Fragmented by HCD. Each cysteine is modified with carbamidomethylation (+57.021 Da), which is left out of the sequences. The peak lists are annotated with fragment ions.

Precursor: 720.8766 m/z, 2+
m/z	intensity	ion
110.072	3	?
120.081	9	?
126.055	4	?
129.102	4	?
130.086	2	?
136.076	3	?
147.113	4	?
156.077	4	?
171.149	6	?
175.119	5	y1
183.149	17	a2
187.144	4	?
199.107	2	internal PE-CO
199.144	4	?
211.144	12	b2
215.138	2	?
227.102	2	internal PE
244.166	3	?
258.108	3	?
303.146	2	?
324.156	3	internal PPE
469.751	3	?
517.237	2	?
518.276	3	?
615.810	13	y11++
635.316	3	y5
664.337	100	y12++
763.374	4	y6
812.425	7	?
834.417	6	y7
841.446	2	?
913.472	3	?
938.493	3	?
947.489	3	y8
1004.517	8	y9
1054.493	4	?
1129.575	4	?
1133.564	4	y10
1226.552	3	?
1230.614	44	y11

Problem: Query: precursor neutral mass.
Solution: Neutral mass: 1439.739 Da; formula: (m/z − 1.00728) × 2.

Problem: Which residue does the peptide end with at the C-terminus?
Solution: Arginine (R).

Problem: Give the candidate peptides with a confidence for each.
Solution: IPPEGLAQSELMR (confident)

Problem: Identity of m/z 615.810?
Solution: The peak at m/z 615.810 is assigned to y11++, which represents the last 11 residues (PEGLAQSELMR), charge 2+.